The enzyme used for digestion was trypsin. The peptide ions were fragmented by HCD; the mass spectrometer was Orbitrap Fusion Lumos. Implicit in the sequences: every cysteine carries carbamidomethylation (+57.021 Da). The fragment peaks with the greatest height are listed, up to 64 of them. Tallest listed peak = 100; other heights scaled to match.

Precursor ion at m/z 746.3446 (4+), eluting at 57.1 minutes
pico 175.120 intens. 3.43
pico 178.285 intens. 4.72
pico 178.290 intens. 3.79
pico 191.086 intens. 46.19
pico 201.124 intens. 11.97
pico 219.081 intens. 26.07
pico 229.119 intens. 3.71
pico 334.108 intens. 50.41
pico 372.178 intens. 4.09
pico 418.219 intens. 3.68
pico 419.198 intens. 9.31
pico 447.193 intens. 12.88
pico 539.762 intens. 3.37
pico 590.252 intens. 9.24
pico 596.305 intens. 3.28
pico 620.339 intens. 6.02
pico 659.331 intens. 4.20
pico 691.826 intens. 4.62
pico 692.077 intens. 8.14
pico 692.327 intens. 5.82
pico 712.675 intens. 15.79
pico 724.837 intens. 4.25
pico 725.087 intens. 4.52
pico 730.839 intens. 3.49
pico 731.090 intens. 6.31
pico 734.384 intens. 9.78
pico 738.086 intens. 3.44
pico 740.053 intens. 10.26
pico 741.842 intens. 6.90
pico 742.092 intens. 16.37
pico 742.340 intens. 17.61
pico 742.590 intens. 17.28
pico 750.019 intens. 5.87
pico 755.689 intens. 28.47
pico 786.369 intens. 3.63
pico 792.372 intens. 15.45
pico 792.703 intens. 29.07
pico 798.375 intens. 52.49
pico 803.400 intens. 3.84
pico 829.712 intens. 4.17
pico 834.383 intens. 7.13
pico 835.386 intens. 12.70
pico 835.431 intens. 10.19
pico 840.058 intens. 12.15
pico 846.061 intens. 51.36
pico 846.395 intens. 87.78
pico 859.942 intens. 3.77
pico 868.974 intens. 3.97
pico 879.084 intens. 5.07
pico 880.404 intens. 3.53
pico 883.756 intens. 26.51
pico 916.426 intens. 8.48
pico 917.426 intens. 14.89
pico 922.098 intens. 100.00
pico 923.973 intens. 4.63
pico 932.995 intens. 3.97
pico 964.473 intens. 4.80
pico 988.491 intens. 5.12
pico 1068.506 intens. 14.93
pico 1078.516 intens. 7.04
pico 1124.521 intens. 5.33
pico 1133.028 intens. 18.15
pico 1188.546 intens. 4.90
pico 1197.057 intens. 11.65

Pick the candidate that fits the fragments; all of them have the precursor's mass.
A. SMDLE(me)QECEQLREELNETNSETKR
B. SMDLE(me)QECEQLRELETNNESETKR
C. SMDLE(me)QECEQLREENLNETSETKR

Answer: A, SMDLE(me)QECEQLREELNETNSETKR. The number of matched b and y ions is 27 for A, 22 for B and 22 for C.

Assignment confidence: 90%
Peak assignments: 922.098: y22(3+) | 846.395: y20(3+) isotope | 798.375: y19(3+) | 846.061: y20(3+) | 334.108: b3 | 191.086: a2 | 755.689: y18(3+) | 883.756: y21(3+) | 219.081: b2 | 1133.028: y18(2+) | 742.340: precursor-NH3(4+) isotope | 742.590: precursor-NH3(4+) 2nd isotope | 742.092: precursor-NH3(4+) | 712.675: y17(3+) | 1068.506: y17(2+) | 447.193: b4 | 201.124: internal-DL-CO | 1197.057: y19(2+) | 835.431: y7 | 734.384: y6 | 419.198: a4 | 590.252: b5 | 692.077: y22(4+) isotope | 1078.516: y9 | 741.842: precursor-H2O(4+) | 620.339: y5 | 692.327: y22(4+) 2nd isotope | 1124.521: y18-NH3(2+) | 988.491: y16(2+) | 1188.546: y19-NH3(2+) | 964.473: y8 | 923.973: y15(2+) | 691.826: y22(4+) | 659.331: y16(3+) | 372.178: internal-DLE(me) | 803.400: y13(2+) | 859.942: y14(2+) | 229.119: internal-DL | 418.219: y7(2+) | 175.120: y1 | 539.762: y9(2+) | 596.305: y10(2+)